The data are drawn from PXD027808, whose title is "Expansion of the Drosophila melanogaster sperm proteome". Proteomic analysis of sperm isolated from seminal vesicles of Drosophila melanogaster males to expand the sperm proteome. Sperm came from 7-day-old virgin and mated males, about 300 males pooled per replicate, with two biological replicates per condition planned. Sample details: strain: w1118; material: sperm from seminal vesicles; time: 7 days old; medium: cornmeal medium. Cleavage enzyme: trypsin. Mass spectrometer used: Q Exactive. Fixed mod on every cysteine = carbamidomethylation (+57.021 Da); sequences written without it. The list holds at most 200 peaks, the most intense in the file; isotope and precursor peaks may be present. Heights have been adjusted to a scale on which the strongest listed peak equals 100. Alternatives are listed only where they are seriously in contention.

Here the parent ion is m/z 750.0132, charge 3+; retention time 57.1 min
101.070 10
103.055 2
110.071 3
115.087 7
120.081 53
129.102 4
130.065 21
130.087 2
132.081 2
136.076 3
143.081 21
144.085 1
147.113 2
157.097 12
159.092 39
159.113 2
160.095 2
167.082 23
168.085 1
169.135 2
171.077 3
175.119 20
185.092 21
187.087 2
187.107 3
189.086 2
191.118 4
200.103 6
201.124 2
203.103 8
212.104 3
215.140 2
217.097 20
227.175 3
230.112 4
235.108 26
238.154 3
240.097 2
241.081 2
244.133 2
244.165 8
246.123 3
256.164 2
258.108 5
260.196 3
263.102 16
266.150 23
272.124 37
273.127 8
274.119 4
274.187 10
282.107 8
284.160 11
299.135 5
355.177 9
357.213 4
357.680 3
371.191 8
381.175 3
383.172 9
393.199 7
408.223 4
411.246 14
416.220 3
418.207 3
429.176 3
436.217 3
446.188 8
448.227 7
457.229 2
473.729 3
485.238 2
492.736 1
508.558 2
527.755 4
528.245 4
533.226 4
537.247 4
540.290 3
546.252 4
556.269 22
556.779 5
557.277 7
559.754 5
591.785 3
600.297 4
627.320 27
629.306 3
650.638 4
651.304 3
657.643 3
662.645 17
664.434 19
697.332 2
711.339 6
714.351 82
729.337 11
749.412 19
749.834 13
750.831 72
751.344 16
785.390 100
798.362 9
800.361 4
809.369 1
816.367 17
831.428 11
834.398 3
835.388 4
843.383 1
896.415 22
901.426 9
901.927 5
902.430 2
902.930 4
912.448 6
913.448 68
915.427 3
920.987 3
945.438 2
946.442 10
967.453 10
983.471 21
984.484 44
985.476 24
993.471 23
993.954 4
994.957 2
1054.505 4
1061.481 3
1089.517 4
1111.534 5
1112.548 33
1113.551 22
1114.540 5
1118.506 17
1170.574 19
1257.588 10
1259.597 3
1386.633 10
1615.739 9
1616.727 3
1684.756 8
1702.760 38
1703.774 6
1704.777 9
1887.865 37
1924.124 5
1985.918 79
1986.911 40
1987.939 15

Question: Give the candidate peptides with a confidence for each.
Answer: FDPSVSTQESWAQASSEHVR
Confidence: 0.99

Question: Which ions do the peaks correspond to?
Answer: 175.119 = y1, 274.187 = y2, 411.246 = y3, 540.290 = y4, 627.320 = y5, 714.351 = y6, 357.680 = y6²⁺, 785.390 = y7, 393.199 = y7²⁺, 913.448 = y8, 457.229 = y8²⁺, 984.484 = y9, 1170.574 = y10, 1257.588 = y11, 629.306 = y11²⁺, 1386.633 = y12, 1615.739 = y14, 1702.760 = y15, 901.426 = y16²⁺, 1985.918 = y18, 993.471 = y18²⁺, 662.645 = y18³⁺, 263.102 = b2, 546.252 = b5, 697.332 = y6-NH3, 896.415 = y8-NH3, 448.227 = y8-H2O²⁺, 967.453 = y9-NH3, 1684.756 = y15-H2O, 843.383 = y15-NH3²⁺, 429.176 = b4-H2O, 528.245 = b5-H2O, 235.108 = a2, 157.097 = int. PS-CO, 159.113 = int. SV-CO, 167.082 = int. PS-H2O, 171.077 = int. ST-H2O, 185.092 = int. PS, 187.107 = int. SV, 189.086 = int. ST, 200.103 = int. AQ, 212.104 = int. TQ-H2O, 230.112 = int. TQ, 240.097 = int. QE-H2O, 246.123 = int. SW-CO, 258.108 = int. QE, 266.150 = int. PSV-H2O, 274.119 = int. SW, 284.160 = int. PSV, 371.191 = int. PSVS, 446.188 = int. STQE, 600.297 = int. PSVSTQ, 101.070 = Imm-Q, 110.071 = Imm-H, 120.081 = Imm-F, 159.092 = Imm-W, 160.095 = Imm-W 13C, 168.085 = int. PS-H2O 13C, 901.927 = y16²⁺ 13C, 902.430 = y16²⁺ 13C2, 1703.774 = y15 13C, 1704.777 = y15 13C2, 1986.911 = y18 13C